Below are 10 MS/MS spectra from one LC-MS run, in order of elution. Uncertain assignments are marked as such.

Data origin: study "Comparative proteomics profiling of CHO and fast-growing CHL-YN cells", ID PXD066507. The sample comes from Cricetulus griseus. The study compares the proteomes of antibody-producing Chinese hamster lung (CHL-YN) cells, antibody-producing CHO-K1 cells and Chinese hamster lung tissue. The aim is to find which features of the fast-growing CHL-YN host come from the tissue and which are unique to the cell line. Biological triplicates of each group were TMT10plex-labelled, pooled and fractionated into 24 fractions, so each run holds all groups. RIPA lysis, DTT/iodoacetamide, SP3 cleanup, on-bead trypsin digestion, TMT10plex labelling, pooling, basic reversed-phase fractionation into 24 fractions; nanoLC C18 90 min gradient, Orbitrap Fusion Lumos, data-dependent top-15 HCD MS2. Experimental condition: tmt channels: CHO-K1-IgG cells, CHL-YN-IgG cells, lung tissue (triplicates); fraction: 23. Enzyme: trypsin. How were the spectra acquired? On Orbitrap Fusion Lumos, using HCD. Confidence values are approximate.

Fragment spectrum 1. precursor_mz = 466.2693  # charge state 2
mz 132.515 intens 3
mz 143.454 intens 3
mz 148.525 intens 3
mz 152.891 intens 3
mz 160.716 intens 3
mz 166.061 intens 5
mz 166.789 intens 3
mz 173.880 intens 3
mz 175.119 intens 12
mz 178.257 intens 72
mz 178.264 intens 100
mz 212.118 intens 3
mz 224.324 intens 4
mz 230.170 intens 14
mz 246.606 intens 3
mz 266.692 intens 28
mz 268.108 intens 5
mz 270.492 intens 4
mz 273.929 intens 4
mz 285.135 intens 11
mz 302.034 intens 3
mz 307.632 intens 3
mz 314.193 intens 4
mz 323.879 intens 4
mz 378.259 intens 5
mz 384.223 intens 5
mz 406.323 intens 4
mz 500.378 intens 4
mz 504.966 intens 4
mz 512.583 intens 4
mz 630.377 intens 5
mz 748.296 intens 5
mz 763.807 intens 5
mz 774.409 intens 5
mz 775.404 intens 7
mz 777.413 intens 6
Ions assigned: none made
Sequences that fit: no reliable match

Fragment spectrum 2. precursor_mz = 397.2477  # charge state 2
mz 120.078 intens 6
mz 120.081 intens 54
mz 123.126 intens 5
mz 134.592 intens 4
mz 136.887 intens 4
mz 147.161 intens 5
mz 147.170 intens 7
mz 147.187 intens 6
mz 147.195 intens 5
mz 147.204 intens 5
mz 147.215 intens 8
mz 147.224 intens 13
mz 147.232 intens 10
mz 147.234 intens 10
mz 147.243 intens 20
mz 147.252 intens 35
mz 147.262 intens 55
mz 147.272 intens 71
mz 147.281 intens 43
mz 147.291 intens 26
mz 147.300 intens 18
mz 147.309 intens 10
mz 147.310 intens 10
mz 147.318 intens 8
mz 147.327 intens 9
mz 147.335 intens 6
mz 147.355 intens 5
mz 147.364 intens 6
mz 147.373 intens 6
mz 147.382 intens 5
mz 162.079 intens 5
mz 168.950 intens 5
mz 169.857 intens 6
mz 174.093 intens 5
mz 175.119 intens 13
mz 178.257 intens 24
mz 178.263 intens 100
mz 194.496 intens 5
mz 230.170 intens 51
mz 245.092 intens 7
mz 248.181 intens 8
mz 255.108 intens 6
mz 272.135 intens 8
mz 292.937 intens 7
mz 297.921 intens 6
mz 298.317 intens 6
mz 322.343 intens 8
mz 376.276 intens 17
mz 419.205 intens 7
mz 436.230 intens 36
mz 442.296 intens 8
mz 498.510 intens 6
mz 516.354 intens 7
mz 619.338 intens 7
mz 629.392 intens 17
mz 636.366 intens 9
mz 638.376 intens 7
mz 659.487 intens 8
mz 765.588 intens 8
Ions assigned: none made
Sequences that fit: no confident match

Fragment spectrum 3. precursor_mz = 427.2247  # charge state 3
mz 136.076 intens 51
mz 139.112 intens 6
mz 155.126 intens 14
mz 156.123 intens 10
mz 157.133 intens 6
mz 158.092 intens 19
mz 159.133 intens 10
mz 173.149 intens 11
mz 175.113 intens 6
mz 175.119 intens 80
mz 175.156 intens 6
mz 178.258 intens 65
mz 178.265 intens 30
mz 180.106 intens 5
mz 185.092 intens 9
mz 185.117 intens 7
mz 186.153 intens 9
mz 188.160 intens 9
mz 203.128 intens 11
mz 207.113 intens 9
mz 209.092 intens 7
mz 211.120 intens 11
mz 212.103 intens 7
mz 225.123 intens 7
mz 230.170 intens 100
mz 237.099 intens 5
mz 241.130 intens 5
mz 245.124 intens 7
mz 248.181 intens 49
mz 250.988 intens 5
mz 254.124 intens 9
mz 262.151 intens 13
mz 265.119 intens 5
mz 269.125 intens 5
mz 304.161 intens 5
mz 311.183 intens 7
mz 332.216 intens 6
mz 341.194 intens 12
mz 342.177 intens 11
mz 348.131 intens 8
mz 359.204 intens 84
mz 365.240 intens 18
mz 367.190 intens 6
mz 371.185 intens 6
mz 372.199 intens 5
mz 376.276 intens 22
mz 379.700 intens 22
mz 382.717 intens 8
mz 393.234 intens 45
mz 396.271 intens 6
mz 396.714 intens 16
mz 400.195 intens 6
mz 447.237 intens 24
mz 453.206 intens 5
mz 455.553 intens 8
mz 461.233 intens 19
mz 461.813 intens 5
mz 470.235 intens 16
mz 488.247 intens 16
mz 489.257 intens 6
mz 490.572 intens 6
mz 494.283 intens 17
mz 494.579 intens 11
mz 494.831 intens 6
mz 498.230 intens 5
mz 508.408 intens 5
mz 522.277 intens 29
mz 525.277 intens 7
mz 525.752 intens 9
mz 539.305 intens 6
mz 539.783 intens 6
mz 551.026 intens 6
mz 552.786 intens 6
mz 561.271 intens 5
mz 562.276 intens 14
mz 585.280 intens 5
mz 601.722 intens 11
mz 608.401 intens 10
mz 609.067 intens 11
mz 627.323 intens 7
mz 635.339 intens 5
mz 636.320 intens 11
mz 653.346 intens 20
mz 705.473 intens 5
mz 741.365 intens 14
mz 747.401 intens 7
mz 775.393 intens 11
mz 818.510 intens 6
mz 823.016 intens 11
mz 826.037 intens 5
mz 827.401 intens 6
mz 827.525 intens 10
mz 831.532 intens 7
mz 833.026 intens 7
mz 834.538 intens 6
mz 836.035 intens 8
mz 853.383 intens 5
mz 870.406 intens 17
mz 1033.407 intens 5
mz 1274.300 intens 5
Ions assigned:
136.076 → immonium Y
158.092 → y1-NH3
175.119 → y1
180.106 → y3^2+
185.092 → internal-PS
230.170 → intact tag
245.124 → y2-NH3
262.151 → y2
341.194 → y3-H2O
342.177 → y3-NH3
359.204 → y3
365.240 → a1
371.185 → y6-NH3^2+
379.700 → y6^2+
393.234 → b1
396.714 → b4^2+
400.195 → internal-ENR
461.233 → b5^2+
470.235 → y4-H2O
488.247 → y4
494.283 → a2
522.277 → b2
627.323 → y5-NH3
636.320 → b3
741.365 → y6-NH3
775.393 → b4-NH3
870.406 → y7-NH3
Sequences that fit: {"(+229.16)-YENREPSR": "98%"}

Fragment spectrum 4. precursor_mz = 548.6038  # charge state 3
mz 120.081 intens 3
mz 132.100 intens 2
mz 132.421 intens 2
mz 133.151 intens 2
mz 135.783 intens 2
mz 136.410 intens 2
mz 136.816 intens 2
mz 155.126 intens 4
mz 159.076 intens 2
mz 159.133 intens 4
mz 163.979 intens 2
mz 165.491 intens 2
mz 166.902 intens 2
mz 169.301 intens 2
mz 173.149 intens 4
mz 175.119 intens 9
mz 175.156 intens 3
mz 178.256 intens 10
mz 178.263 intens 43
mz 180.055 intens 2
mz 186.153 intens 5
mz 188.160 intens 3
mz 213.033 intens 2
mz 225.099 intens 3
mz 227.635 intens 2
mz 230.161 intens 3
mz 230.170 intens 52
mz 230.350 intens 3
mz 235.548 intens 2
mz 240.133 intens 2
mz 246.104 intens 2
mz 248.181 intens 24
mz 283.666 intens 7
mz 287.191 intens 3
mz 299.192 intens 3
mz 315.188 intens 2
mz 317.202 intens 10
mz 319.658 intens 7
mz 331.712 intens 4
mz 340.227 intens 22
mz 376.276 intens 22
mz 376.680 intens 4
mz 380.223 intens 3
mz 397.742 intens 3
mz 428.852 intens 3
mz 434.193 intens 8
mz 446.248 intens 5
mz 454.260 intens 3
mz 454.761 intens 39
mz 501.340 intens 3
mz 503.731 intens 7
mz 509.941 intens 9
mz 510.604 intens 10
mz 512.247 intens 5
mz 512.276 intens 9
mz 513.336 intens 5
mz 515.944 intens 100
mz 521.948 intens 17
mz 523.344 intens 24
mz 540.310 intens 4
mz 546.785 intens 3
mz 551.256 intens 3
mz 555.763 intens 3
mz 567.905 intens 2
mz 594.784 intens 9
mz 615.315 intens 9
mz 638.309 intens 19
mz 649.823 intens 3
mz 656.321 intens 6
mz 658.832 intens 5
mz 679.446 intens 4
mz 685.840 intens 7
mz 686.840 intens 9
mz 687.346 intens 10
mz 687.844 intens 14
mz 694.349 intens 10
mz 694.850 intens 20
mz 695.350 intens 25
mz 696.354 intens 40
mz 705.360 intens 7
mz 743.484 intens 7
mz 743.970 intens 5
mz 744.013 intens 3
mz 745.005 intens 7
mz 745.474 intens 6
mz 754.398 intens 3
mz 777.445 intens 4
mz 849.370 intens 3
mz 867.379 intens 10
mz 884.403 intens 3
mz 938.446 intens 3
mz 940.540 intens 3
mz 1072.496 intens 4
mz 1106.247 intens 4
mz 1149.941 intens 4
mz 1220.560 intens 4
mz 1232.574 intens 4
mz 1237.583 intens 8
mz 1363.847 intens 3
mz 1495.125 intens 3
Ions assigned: none made
Sequences that fit: unassigned

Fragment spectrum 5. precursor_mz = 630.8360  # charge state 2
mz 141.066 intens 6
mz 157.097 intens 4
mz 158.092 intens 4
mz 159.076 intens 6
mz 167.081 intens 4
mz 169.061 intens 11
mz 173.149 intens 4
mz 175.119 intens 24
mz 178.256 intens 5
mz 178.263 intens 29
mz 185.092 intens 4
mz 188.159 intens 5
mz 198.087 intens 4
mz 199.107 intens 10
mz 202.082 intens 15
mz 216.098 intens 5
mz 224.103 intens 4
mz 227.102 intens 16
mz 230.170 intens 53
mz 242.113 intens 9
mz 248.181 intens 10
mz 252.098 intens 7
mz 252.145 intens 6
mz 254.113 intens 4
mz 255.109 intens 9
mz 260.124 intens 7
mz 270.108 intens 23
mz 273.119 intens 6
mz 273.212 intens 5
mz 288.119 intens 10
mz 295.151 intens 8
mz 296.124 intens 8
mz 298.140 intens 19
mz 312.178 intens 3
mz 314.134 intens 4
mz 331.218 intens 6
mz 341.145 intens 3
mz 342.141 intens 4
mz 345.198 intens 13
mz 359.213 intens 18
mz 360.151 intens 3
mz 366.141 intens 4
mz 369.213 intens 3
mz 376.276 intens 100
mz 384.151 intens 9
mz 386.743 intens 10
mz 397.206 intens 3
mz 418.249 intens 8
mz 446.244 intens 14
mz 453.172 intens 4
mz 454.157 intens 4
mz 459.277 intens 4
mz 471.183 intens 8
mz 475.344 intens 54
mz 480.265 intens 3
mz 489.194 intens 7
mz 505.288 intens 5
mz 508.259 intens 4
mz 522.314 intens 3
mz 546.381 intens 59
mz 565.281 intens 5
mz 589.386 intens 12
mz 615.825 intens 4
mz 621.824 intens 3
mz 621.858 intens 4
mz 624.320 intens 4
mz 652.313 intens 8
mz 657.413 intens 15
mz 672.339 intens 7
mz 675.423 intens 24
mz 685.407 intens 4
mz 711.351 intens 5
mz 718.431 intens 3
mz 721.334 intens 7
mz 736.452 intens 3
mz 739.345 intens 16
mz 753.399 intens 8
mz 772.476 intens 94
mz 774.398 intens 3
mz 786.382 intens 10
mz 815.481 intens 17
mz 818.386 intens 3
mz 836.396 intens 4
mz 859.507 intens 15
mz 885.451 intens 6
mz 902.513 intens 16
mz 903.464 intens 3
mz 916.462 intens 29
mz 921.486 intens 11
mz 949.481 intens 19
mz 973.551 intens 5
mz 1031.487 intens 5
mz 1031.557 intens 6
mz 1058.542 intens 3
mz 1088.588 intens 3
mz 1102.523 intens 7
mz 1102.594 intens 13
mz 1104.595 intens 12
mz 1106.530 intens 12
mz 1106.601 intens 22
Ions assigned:
159.076 → a2
169.061 → b2-H2O
230.170 → intact tag
255.109 → internal-GTN-H2O
260.124 → a3
270.108 → b3-H2O
273.119 → internal-GTN
288.119 → b3
296.124 → internal-SPE-H2O
298.140 → internal-PEA
314.134 → internal-SPE
360.151 → internal-GTNS
376.276 → y1
384.151 → b4-H2O
386.743 → y5^2+
397.206 → internal-PEAV
471.183 → b5-H2O
475.344 → y2
489.194 → b5
546.381 → y3
621.824 → precursor-H2O^2+
657.413 → y4-H2O
675.423 → y4
772.476 → y5
859.507 → y6
973.551 → y7
Sequences that fit: {"(+42.01)-SGTNSPEAVK(+229.16)": "98%"}
Probably mixed in: (+229.16)-ESPENVK(+229.16)/2 at m/z 630.86, with b2 446.244, y3 589.386, b4 672.339, y4 718.431, b5 786.382, y5 815.481, b6 885.451, y6 902.513

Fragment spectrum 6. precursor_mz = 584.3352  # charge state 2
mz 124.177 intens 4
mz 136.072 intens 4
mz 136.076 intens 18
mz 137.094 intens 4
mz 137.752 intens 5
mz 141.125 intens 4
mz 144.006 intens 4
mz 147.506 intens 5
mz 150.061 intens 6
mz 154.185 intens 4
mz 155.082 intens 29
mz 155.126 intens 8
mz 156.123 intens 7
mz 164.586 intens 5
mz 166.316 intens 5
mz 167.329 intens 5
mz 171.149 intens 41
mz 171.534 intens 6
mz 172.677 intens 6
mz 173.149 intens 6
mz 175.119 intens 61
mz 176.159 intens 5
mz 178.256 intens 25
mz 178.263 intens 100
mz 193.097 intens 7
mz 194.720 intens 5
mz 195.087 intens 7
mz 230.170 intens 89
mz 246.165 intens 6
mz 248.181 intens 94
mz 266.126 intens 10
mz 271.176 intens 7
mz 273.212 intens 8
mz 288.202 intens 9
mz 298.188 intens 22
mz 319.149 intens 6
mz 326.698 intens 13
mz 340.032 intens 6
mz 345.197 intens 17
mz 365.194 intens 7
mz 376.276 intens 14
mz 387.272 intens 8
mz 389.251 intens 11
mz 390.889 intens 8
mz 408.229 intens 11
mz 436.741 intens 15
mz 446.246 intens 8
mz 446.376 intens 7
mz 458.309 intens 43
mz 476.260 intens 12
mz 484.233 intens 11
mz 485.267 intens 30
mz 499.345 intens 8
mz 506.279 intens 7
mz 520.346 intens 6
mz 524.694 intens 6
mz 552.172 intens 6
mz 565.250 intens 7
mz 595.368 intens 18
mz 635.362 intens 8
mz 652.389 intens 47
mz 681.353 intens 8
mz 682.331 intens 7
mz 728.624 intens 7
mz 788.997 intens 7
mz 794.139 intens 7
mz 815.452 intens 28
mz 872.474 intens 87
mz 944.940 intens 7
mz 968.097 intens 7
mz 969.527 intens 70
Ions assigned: none made
Sequences that fit: unidentified

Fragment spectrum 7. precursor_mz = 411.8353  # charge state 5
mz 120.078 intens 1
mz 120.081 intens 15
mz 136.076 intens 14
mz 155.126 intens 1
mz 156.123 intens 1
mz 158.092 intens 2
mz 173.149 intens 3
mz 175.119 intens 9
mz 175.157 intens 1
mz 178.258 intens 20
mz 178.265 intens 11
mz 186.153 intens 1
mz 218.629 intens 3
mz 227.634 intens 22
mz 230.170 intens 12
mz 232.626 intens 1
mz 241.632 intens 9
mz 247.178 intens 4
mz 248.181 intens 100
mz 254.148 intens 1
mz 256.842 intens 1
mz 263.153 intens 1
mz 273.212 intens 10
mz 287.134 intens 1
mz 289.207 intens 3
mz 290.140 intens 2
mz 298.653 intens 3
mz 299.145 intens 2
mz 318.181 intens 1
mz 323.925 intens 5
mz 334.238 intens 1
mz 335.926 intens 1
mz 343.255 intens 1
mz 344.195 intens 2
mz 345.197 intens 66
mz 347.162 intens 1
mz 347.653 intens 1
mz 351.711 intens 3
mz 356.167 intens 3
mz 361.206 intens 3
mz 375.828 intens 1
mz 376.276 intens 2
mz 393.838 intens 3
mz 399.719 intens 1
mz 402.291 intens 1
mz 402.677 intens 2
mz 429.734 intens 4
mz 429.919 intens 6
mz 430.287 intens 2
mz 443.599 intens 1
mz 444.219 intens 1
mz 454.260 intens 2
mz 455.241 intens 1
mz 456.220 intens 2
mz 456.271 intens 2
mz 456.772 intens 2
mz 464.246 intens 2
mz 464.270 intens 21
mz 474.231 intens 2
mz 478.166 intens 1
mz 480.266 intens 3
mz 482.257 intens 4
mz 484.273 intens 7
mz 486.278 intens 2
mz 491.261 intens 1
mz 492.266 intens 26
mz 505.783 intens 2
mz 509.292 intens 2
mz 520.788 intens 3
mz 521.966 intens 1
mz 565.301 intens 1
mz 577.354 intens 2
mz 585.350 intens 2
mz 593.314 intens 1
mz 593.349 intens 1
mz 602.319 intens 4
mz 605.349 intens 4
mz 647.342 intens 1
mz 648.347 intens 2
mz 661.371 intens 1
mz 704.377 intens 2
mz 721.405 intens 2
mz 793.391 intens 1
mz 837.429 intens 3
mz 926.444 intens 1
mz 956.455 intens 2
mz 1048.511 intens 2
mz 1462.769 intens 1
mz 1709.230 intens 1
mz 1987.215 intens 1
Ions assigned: none made
Sequences that fit: unknown

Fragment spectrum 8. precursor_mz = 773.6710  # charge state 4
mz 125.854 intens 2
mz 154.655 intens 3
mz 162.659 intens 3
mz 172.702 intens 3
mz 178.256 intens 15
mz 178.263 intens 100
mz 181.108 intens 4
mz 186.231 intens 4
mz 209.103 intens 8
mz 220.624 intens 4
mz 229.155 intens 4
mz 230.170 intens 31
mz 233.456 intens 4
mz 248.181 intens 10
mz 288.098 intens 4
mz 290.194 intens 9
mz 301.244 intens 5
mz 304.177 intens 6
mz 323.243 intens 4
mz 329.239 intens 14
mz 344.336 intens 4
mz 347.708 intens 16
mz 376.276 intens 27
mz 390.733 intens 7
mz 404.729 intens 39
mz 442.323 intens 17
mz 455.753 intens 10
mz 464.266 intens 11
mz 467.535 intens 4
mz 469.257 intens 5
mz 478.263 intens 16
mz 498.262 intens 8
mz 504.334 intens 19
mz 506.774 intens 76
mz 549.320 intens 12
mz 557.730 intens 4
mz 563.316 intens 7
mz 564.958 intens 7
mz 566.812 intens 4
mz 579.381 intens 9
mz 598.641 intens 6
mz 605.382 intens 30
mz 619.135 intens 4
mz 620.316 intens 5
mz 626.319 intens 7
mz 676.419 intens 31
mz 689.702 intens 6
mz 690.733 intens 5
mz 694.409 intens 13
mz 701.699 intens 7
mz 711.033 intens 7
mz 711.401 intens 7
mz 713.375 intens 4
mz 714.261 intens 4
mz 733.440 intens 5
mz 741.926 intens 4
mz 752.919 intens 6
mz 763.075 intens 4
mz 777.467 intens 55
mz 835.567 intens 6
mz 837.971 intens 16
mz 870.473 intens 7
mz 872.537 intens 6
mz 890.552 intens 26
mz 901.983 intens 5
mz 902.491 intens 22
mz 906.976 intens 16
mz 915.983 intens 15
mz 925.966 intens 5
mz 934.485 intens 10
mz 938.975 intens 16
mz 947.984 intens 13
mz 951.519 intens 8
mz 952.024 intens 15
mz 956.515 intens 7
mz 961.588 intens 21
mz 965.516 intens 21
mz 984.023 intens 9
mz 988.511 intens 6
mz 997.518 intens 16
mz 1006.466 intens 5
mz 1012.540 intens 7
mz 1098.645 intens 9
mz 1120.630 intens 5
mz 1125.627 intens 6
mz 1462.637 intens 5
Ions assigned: none made
Sequences that fit: unidentified

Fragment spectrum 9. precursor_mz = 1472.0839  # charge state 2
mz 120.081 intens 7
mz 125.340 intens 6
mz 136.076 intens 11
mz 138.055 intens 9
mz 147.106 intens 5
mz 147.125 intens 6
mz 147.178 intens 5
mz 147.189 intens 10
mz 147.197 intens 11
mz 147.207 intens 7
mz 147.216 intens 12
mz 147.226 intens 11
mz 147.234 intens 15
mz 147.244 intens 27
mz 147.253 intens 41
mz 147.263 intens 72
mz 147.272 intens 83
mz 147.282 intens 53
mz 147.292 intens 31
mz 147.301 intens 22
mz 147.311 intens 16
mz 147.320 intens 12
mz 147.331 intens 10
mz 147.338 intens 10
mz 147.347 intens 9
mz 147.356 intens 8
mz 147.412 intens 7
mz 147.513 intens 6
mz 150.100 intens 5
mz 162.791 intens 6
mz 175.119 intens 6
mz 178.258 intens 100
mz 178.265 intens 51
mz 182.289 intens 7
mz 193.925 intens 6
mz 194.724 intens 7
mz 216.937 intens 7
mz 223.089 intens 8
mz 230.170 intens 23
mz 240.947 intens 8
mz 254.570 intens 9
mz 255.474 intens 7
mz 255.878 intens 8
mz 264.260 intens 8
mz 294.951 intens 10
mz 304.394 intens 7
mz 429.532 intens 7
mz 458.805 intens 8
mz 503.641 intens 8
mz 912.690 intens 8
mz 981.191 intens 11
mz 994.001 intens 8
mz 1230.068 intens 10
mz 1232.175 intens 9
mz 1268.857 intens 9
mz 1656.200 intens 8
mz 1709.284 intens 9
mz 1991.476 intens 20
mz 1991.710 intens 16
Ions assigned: none made
Sequences that fit: unassigned

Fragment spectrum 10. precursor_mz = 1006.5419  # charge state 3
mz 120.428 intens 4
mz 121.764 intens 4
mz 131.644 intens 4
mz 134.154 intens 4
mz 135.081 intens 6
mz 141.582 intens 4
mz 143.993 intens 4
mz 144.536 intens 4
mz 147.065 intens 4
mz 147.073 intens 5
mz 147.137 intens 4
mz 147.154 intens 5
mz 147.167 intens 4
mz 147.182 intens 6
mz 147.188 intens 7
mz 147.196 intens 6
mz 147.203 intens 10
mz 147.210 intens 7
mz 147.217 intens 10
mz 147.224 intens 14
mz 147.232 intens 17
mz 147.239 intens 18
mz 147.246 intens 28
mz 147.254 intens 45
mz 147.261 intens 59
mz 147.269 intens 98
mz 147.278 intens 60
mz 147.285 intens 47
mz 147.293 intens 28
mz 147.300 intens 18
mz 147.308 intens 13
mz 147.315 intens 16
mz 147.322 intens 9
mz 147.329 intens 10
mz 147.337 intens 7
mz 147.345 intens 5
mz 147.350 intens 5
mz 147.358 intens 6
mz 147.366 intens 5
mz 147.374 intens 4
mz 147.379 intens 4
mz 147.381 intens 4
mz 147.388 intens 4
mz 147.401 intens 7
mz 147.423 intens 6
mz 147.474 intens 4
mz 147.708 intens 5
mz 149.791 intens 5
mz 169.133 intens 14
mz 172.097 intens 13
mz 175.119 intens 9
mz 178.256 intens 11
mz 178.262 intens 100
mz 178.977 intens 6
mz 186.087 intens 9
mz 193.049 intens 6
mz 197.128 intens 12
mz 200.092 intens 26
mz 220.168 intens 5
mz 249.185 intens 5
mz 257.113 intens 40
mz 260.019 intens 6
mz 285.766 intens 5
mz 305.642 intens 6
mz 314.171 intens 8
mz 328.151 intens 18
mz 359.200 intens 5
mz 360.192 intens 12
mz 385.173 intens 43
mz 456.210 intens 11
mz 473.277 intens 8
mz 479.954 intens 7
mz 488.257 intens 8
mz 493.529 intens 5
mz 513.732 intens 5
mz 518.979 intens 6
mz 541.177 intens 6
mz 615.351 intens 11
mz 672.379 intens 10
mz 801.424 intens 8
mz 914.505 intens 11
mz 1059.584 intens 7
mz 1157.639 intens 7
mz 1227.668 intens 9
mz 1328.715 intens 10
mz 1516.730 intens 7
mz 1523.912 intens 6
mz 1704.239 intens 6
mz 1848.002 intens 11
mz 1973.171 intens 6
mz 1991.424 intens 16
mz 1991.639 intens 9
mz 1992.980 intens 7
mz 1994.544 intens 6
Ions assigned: none made
Sequences that fit: no reliable match